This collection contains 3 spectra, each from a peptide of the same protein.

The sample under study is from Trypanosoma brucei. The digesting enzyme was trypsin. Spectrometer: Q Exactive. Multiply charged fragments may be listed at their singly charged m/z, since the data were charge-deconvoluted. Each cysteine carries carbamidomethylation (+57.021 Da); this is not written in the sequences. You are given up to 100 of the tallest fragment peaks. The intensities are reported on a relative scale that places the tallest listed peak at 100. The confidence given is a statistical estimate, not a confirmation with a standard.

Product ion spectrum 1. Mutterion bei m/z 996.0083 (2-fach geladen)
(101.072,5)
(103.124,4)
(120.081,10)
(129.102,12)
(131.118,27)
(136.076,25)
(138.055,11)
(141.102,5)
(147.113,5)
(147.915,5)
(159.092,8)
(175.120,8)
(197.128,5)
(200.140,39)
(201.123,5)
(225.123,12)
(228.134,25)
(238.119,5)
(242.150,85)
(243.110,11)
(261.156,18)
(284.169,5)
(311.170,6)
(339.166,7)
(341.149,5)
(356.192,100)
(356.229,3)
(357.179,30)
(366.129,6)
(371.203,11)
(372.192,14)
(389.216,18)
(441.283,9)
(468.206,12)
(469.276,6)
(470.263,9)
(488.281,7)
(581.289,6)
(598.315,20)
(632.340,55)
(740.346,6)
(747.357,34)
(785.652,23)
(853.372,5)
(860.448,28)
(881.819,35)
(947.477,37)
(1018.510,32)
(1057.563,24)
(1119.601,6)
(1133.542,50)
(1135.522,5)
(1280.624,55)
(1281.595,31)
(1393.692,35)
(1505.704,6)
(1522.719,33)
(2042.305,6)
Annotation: y1 +K at 147.113; y2 +N at 261.156; y3 +Q at 389.216; y4 +V at 488.281; y6 +GS at 632.340; y7 +D at 747.357; y8 +L at 860.448; y9 +S at 947.477; y10 +A at 1018.510; y11 +D at 1133.542; y12 +F at 1280.624; y13 +L at 1393.692; y14 +E at 1522.719; b2 +LQ at 242.150; b3 +N at 356.192; b4 +I at 469.276; b5 +E at 598.315; y1-H2O at 129.102; y3-H2O at 371.203; y3-NH3 at 372.192; y14-NH3 at 1505.704; b2-NH3 at 225.123; b3-NH3 at 339.166; b5-NH3 at 581.289; a4 at 441.283; internal-NI-CO at 200.140; internal-SL at 201.123; internal-NI at 228.134; internal-QN at 243.110; internal-NIE at 357.179; internal-NIEL at 470.263; Imm-Q at 101.072; Imm-F at 120.081
Peptide call: LQNIELFDASLDGSVQNK
P(correct): 99%

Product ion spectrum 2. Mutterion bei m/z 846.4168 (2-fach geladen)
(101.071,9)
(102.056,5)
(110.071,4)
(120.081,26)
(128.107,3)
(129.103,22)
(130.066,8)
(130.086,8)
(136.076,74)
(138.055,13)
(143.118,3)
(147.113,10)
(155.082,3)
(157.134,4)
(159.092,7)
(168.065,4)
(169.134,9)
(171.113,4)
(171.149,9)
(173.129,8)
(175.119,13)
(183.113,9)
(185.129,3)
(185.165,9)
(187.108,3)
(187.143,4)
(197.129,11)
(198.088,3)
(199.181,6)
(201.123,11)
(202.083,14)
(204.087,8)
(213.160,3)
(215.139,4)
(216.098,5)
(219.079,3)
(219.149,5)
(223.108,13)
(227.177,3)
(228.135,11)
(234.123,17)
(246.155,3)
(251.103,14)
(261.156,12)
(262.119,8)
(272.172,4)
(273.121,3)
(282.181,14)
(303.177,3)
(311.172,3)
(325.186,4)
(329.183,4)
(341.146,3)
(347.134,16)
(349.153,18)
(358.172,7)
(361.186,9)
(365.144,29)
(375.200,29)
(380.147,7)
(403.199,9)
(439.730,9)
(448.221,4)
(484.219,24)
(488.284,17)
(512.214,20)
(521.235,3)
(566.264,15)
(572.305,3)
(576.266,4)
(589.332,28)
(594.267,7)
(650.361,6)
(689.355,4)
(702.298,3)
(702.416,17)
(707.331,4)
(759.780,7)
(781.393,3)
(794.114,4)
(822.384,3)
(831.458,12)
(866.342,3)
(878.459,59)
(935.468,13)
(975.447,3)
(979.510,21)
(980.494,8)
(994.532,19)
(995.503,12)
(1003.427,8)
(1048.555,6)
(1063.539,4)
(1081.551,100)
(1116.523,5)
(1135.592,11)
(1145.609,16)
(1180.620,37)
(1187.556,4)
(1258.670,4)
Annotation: y1 +K at 147.113; y3 +GG at 261.156; y4 +N at 375.200; y5 +L at 488.284; y6 +T at 589.332; y7 +I at 702.416; y8 +E at 831.458; y9 +Y at 994.532; y10 +S at 1081.551; y11 +V at 1180.620; b2 +YS at 251.103; b3 +N at 365.144; b4 +F at 512.214; y1-H2O at 129.103; y1-NH3 at 130.086; y2-NH3 at 187.108; y4-NH3 at 358.172; y6-NH3 at 572.305; y10-H2O at 1063.539; b3-H2O at 347.134; a2 at 223.108; a4 at 484.219; internal-IT-CO at 187.143; internal-IT-H2O at 197.129; internal-SN at 202.083; internal-IT at 215.139; internal-LN at 228.135; internal-NF-CO at 234.123; internal-NF at 262.119; internal-TLN-H2O at 311.172; internal-TLN at 329.183; internal-SNF at 349.153; internal-NFV at 361.186; internal-SYE at 380.147; internal-SNFV at 448.221; Imm-E at 102.056; Imm-F at 120.081; Imm-Y at 136.076
Peptide call: YSNFVSYEITLNGGK
P(correct): 99%

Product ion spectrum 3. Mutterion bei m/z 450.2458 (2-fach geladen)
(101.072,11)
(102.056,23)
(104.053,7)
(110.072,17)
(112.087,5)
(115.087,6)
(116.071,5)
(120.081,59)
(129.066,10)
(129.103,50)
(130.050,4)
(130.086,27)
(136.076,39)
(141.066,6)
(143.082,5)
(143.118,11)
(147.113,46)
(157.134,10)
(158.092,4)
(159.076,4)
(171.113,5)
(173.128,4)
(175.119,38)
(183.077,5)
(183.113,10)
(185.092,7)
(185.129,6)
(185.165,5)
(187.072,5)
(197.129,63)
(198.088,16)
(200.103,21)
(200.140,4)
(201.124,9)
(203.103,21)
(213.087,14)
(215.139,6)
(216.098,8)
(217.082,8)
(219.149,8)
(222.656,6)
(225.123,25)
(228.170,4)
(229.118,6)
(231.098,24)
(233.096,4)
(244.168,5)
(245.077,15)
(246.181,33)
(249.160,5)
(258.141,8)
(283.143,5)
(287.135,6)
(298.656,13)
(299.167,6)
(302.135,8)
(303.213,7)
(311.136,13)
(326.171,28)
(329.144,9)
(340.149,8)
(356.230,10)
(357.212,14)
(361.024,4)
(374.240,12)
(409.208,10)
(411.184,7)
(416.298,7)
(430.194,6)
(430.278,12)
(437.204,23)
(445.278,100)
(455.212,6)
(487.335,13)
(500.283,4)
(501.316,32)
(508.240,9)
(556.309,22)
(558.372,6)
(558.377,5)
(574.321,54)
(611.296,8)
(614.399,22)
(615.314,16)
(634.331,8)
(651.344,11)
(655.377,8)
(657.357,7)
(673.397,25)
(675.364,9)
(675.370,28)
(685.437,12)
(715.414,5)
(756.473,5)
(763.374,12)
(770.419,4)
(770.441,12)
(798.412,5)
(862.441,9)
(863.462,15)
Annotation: y1 +K at 147.113; y2 +V at 246.181; y3 +Q at 374.240; y4 +A at 445.278; y5 +E at 574.321; y6 +T at 675.370; b2 +(pyro)-QL at 225.123; b3 +T at 326.171; b4 +E at 455.212; y1-H2O at 129.103; y1-NH3 at 130.086; y2-H2O at 228.170; y3-H2O at 356.230; y3-NH3 at 357.212; y5-H2O at 556.309; y6-H2O at 657.357; y7-H2O at 770.441; b4-H2O at 437.204; b5-H2O at 508.240; a2 at 197.129; internal-TEA at 302.135; internal-EAQ-H2O at 311.136; internal-EAQ at 329.144; internal-TEAQ at 430.194; Imm-Q at 101.072; Imm-E at 102.056
Peptide call: (pyro)-QLTEAQVK
P(correct): 99%

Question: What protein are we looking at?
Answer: Heat shock protein, mitochondrial, putative (Tb11.02.0250, Q386P5).

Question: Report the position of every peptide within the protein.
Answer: YSNFVSYEITLNGGK (316-330), LQNIELFDASLDGSVQNK (584-601), QLTEAQVK (616-623).

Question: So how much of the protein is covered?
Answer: 41 of the 753 residues, or 5%.